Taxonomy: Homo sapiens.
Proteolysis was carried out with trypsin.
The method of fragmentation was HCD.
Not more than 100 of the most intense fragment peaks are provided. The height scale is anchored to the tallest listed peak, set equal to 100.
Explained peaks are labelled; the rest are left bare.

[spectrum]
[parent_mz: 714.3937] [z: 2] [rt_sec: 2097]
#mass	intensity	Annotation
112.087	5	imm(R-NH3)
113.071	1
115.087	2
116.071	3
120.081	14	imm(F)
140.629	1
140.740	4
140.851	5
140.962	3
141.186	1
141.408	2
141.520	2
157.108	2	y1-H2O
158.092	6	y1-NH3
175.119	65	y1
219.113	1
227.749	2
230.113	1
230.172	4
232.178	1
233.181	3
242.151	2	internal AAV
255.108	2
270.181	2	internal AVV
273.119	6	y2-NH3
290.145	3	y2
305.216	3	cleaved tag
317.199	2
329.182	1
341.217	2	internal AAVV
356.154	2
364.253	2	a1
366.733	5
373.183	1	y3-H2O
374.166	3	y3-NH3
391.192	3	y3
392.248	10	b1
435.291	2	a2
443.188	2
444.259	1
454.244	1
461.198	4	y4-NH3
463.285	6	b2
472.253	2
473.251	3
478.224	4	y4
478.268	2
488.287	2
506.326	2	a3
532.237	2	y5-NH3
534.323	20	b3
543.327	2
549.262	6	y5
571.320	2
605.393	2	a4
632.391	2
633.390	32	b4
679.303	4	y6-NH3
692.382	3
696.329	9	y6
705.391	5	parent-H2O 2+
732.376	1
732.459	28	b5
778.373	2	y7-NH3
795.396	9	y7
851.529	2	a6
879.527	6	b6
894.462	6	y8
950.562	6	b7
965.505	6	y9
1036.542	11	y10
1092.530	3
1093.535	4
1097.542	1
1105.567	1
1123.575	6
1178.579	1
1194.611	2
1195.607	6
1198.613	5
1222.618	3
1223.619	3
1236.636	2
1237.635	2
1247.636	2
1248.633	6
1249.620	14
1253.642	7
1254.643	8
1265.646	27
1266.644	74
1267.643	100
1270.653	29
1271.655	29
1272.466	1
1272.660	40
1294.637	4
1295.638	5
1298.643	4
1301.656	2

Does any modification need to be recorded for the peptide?
Yes; a TMTpro tag on the N-terminus.

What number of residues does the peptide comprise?
Peptide length = 11 residues.

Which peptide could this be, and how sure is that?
{"[+304.2071]-SAAVVFASTDR": 0.99}